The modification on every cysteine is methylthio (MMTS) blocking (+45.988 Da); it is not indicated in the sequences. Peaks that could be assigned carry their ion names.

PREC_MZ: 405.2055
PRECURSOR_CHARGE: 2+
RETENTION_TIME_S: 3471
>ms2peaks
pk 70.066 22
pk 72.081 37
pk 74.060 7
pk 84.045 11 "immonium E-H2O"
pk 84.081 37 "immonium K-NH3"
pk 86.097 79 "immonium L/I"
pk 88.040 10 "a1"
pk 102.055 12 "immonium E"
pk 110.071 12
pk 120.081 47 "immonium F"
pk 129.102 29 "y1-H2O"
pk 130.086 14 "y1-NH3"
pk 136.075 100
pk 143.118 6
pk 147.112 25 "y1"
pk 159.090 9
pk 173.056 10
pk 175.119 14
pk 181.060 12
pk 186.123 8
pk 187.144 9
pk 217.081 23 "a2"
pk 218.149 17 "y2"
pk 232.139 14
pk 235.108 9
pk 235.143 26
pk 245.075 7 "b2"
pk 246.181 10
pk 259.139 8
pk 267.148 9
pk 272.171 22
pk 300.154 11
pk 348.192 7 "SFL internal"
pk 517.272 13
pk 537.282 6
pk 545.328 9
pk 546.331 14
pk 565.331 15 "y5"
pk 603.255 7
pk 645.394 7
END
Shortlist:
1. DESFLAK 80%
Measured neutral mass: 808.396 Da

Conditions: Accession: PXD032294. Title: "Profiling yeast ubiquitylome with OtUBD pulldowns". organism=Saccharomyces cerevisiae. The sample: material: whole cell lysate, affinity pulldown eluate; medium: YPD; time: mid-exponential phase. Protease used: trypsin. The mass spectrometer was Q Exactive.